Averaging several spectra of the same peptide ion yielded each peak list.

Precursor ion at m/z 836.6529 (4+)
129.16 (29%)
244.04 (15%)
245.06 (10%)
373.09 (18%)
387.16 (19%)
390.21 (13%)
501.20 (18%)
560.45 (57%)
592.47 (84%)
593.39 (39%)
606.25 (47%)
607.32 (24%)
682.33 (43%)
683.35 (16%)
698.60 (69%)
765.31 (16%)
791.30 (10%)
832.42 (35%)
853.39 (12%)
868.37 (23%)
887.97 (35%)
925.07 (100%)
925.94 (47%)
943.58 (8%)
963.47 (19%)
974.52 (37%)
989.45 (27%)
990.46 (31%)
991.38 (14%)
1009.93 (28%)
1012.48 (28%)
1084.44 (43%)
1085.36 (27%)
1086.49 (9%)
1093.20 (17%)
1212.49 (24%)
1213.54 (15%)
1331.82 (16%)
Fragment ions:
- y1-18, 129.16
- y2-18, 244.04
- y3-17, 373.09
- b4, 387.16
- y3, 390.21
- y4-18, 501.20
- b17^3+, 560.45
- b12^2+, 592.47
- y5, 606.25
- y5 isotope, 607.32
- b7, 682.33
- b7 isotope, 683.35
- b14^2+, 698.60
- p-18^4+, 832.42
- y7, 868.37
- y24^3+, 887.97
- y16^2+, 925.07
- b10, 989.45
- y9, 1084.44
- y9 isotope, 1085.36
- y10, 1213.54
- y24^2+, 1331.82
Candidate: ALMAAHSPPLHGLVVPSEDAHQ[Deamidated]SEYVSEQDK
Certainty: probable, 90%
PTMs: deamidation on Q22; Calculated mass: 3342.5827 Da; Residues whose order the peaks leave open: A1-A4, A5-S7, P8-L10, H11-G12, L13-V14, P16-S17, E18-H21, S23-E24, Y25-V26, S27-E28, Q29-K31

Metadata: Biological source: Zea mays. Method used for fragmentation: HCD. Fragment tolerance: 0.5 m/z.